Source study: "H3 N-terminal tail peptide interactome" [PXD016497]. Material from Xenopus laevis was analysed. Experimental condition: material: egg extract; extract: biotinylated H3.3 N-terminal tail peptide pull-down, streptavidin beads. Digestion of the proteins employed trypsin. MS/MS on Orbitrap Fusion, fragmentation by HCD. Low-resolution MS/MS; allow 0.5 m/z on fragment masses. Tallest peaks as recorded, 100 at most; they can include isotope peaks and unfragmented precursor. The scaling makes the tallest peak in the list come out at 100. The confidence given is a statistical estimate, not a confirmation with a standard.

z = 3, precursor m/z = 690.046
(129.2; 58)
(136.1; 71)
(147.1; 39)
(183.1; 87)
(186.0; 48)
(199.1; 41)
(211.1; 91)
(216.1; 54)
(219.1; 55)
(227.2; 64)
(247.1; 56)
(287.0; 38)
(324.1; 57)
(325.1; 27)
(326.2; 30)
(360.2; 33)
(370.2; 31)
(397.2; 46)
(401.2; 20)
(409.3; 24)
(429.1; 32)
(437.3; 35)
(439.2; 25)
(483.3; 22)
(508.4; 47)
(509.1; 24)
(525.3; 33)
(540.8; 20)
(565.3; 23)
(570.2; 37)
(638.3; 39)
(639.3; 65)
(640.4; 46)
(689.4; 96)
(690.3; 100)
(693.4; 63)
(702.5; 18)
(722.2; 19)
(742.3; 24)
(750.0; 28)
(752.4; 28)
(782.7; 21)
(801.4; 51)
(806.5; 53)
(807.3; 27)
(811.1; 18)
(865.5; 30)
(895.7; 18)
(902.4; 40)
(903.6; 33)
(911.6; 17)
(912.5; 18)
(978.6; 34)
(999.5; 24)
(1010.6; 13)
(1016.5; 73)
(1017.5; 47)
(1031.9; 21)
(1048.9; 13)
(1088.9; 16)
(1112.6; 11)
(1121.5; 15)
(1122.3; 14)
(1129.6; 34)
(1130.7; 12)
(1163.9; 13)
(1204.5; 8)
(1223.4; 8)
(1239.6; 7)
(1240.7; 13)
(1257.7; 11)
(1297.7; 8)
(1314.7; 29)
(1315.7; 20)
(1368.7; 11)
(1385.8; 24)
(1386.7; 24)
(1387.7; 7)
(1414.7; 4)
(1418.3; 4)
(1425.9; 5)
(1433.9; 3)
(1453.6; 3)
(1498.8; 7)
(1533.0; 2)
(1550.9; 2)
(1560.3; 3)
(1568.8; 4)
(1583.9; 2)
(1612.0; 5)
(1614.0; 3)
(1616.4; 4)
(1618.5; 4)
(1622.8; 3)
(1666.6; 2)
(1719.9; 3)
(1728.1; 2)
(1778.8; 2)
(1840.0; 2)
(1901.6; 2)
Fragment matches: 147.1 y1, 397.2 y3, 199.1 y3++, 525.3 y4, 638.3 y5, 801.4 y6, 401.2 y6++, 902.4 y7, 1016.5 y8, 1129.6 y9, 565.3 y9++, 1257.7 y10, 1314.7 y11, 1385.8 y12, 693.4 y12++, 1498.8 y13, 750.0 y13++, 1612.0 y14, 806.5 y14++, 911.6 y16++, 247.1 b2, 570.2 b5, 999.5 y8-NH3, 1112.6 y9-NH3, 1297.7 y11-NH3, 1368.7 y12-NH3, 219.1 a2, 439.2 y11+++ or b4-H2O, 136.1 imm. Y, 1017.5 y8 isotope, 1130.7 y9 isotope, 1315.7 y11 isotope, 1386.7 y12 isotope
Best candidate: MDPLLIAGQINTYIQHIK [almost certain]
Modifications: none | Elemental formula: C94H154N24O26S | Calculated mass: 2067.1187 Da | Share of listed intensity explained: 40% | Bonds covered: 14 of 17 | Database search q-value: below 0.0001 | Protein: Eukaryotic translation initiation factor 3 subunit H (eif3h, Q5PPY6) | Species: Xenopus laevis | Precursor neutral mass: 2067.116 Da | Residues whose order the peaks leave open: M1-D2, P3-L4, H16-I17